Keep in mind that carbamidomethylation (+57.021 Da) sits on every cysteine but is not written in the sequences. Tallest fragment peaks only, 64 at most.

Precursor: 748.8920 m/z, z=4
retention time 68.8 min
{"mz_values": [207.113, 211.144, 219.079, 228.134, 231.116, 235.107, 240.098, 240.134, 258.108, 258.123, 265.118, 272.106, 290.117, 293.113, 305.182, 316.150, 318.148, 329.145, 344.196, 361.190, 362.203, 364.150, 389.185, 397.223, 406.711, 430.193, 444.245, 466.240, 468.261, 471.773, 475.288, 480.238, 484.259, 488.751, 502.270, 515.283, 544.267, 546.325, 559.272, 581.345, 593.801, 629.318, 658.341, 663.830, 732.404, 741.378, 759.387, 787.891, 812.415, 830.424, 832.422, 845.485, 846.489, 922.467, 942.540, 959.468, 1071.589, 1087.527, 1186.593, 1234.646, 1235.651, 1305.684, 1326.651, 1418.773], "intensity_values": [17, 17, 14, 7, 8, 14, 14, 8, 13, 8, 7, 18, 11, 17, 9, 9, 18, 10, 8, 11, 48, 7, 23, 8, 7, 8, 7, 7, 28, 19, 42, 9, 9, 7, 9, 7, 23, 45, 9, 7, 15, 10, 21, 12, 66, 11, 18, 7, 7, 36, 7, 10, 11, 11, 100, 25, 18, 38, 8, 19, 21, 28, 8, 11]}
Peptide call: SDLKDVTAEQVASMVIAYEPIWAIGTGK
Conf.: secure, 99%
Alternative assignments: none found
PTMs: none
Molecular formula: C134H214N32O43S
Calculated mass: 2991.5263 Da
Error: +4.2 ppm
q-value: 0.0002
Protein: Triosephosphate isomerase (tpiA, C7GDN1)
Residues: 149-176
Protein's organism: Roseburia intestinalis
Neutral mass: 2991.539 Da
Order taken from the database: S1-L3, S13-V15, T26-K28
Assigned peaks:
305.18: y3
362.20: y4
475.29: y5
546.33: y6
732.40: y7
845.49: y8
942.54: y9
471.77: y9^2+
1071.59: y10
1234.65: y11
1305.68: y12
1418.77: y13
316.15: b3
444.25: b4
559.27: b5
658.34: b6
759.39: b7
830.42: b8
959.47: b9
480.24: b9^2+
1087.53: b10
544.27: b10^2+
1186.59: b11
593.80: b11^2+
629.32: b12^2+
787.89: b15^2+
344.20: y4-18
741.38: b7-18
812.42: b8-18
406.71: b8-18^2+
1326.65: b13-18
663.83: b13-18^2+
207.11: internal-AY-28
211.14: internal-PI
219.08: internal-SM
228.13: internal-QV
231.12: internal-MV
235.11: internal-AY
240.10: internal-EQ-18
258.11: internal-EQ
258.12: internal-WA
265.12: internal-YE-28
272.11: internal-ASM-18
290.12: internal-ASM
293.11: internal-YE
318.15: internal-SMV
329.15: internal-AEQ
364.15: internal-AYE
389.19: internal-VASM
397.22: internal-PIW
430.19: internal-TAEQ
468.26: internal-PIWA
581.35: internal-PIWAI
846.49: y8 13C
1235.65: y11 13C

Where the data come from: The specimen is from Roseburia intestinalis L1-82. The study asks how the gut Firmicute Roseburia intestinalis degrades dietary β-mannans. Cultures grown on YCFA with glucose or acetylated galactoglucomannan (AcGGM) as sole carbon source were compared by label-free proteomics of gel-fractionated proteins. Experimental condition: strain: L1-82; genome: PRJNA30005; medium: YCFA with 0.5% acetylated galactoglucomannan; time: mid-exponential phase. Digestion of the proteins employed trypsin. How were the spectra acquired? On Q Exactive, using HCD.